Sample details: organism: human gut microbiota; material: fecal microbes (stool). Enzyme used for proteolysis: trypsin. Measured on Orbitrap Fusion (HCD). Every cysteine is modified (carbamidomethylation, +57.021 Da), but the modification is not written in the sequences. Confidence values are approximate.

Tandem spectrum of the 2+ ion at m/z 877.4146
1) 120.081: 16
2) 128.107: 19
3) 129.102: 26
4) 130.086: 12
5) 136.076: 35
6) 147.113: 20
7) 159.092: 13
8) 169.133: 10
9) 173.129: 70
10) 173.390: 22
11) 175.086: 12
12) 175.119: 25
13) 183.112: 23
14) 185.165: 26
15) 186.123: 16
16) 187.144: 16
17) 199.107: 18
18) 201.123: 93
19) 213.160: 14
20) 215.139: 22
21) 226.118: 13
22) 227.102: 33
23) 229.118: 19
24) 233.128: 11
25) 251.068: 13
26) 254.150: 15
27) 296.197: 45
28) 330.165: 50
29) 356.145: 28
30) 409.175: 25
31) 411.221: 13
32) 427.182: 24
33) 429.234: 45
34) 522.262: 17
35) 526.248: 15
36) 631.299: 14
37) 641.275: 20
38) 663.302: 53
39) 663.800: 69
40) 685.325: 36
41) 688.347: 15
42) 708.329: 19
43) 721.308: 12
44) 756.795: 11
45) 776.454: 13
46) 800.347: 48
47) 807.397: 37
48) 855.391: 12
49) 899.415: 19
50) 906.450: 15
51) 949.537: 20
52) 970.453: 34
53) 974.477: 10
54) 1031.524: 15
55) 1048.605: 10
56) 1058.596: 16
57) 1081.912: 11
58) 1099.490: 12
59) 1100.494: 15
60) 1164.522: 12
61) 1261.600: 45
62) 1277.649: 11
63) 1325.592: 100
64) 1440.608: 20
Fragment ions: y(1) +K (147.113); y(3) +M(ox)D (409.175); y(4) +I (522.262); y(5) +Y (685.325); y(6) +D (800.347); y(7) +V (899.415); y(8) +A (970.453); y(9) +E (1099.490); y(11) +PE (1325.592); y(11)(2+) (663.302); y(12) +D (1440.608); b(2) +VT (201.123); b(4) +LD (429.234); y(1)-H2O (129.102); y(1)-NH3 (130.086); y(8)-CH4SO (906.450); y(11)-CH4SO (1261.600); y(11)-CH4SO(2+) (631.299); b(2)-H2O (183.112); b(3)-H2O (296.197); b(4)-H2O (411.221); a(2) (173.129); internal TL-CO (187.144); internal PE-CO (199.107); internal TL (215.139); internal PE (227.102); internal LD (229.118); internal TLD (330.165); internal PEE (356.145); internal PEEA (427.182); internal PEEAV (526.248); internal PEEAVD (641.275); imm Y (136.076); y(11)(2+) 13C (663.800); y(9) 13C (1100.494)
Plausible peptides: {"VTLDPEEAVDYIM(ox)DK": "99%"}
Formula: C76H120N16O29S; Calculated monoisotopic mass: 1752.8128 Da; Share of listed intensity explained: 72%; Order not shown by the fragments: V1-T2, P5-E6, M13-D14